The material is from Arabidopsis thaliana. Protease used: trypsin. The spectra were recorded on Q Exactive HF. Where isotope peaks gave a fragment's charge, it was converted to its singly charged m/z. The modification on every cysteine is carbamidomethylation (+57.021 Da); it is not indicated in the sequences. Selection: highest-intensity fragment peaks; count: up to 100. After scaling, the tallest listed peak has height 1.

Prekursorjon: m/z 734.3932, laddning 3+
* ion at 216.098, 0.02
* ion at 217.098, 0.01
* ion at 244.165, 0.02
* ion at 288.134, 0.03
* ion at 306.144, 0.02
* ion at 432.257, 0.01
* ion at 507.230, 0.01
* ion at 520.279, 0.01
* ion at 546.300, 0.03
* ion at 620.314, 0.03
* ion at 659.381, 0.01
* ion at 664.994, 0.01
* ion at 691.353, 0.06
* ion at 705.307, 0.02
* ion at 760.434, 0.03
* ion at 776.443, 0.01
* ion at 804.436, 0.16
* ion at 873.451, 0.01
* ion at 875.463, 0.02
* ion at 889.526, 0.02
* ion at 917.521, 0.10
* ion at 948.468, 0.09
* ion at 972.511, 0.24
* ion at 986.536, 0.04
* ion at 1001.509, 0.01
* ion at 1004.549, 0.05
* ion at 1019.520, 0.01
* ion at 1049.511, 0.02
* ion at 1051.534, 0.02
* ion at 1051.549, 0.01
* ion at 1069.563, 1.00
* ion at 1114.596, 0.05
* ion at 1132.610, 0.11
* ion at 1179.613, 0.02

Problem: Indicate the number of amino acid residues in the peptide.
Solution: Residue count: 22.

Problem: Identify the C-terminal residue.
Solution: R, that is, arginine.

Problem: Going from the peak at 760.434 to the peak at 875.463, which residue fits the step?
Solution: The distance between the peaks is 115.029, which fits the residue mass of aspartate (D), 115.027.

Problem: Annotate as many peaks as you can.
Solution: 432.257 is y4 | 546.300 is y5 | 659.381 is y6 | 760.434 is y7 | 875.463 is y8 | 972.511 is y9 | 1069.563 is y10 | 507.230 is b6 | 620.314 is b7 | 691.353 is b8 | 804.436 is b9 | 917.521 is b10 | 1004.549 is b11 | 1132.610 is b12 | 1051.549 is y10-H2O | 1179.613 is y11-H2O | 986.536 is b11-H2O | 1114.596 is b12-H2O | 776.443 is a9 | 889.526 is a10 | 216.098 is int SQ

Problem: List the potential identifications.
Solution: GGGPTHLAILSQPPDTINGSLR, probability 99%